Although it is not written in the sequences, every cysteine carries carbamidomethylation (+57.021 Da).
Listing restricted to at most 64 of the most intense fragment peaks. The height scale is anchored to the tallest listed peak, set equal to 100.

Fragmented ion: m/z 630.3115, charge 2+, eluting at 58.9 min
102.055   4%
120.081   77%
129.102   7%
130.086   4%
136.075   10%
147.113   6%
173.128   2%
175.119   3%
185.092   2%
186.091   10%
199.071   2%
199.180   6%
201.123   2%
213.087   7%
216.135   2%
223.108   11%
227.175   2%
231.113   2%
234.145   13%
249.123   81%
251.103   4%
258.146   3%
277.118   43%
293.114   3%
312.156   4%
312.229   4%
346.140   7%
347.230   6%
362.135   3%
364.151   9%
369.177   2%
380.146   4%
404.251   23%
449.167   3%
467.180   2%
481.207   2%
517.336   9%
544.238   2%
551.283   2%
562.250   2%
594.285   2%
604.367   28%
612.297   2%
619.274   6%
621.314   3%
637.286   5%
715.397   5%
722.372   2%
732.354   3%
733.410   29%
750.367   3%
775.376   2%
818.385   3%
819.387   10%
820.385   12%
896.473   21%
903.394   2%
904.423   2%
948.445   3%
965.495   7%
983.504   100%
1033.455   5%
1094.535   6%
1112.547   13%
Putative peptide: FESYESLGLSK (99%)
Calculated mass: 1258.6081 Da
Bonds covered: 10 of 10
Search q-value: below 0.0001
Neutral mass: 1258.608 Da
Order not shown by the fragments: none
Fragment ions: 147.11 y1 +K, 234.15 y2 +S, 347.23 y3 +L, 404.25 y4 +G, 517.34 y5 +L, 604.37 y6 +S, 733.41 y7 +E, 896.47 y8 +Y, 983.50 y9 +S, 1112.55 y10 +E, 277.12 b2 +FE, 364.15 b3 +S, 129.10 y1-H2O, 130.09 y1-NH3, 216.14 y2-H2O, 715.40 y7-H2O, 965.50 y9-H2O, 1094.54 y10-H2O, 346.14 b3-H2O, 249.12 a2, 173.13 SL-CO internal, 201.12 SL internal, 223.11 SY-CO internal, 251.10 SY internal, 258.15 SLG internal, 293.11 YE internal, 362.14 ESY-H2O internal, 380.15 ESY internal, 467.18 SYES internal, 102.06 immonium E, 120.08 immonium F, 136.08 immonium Y

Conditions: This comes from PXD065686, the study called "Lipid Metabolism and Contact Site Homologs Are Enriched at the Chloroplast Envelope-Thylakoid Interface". The analysed material came from Lathyrus oleraceus. Conditions of this sample: material: chloroplast membrane fraction; extract: sucrose gradient membrane fraction, in-gel tryptic digest. Digestion protease: trypsin. These spectra were measured on Orbitrap Eclipse.